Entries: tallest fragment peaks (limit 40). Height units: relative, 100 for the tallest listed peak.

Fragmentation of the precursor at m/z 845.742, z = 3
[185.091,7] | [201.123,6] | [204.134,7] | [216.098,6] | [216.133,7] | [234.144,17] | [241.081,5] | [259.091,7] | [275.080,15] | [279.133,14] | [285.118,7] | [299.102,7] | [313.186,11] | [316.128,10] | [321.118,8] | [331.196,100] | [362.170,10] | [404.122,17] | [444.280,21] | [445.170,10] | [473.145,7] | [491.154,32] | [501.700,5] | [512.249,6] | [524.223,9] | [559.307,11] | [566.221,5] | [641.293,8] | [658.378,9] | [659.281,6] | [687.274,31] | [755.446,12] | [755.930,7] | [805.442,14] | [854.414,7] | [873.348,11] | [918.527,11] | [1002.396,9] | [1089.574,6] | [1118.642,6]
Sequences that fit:
#1 (cam)-C(cam)GESPVWEEASQSLLFVDIPSK	fair
Measured neutral mass: 2534.204 Da
Fragment ions: 234.144 = y2; 331.196 = y3; 444.280 = y4; 559.307 = y5; 658.378 = y6; 805.442 = y7; 918.527 = y8; 1118.642 = y10; 275.080 = b2; 404.122 = b3; 491.154 = b4; 687.274 = b6; 873.348 = b7; 1002.396 = b8; 216.133 = y2-H2O; 313.186 = y3-H2O; 473.145 = b4-H2O; 659.281 = a6; 185.091 = int. SP; 201.123 = int. SL; 216.098 = int. SQ; 241.081 = int. EE-H2O; 259.091 = int. EE; 316.128 = int. WE; 362.170 = int. FVD; 445.170 = int. WEE; 512.249 = int. PVWE; 641.293 = int. PVWEE

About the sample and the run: Experimental condition: genotype: wild type. Digested with trypsin. The data were collected using HCD fragmentation.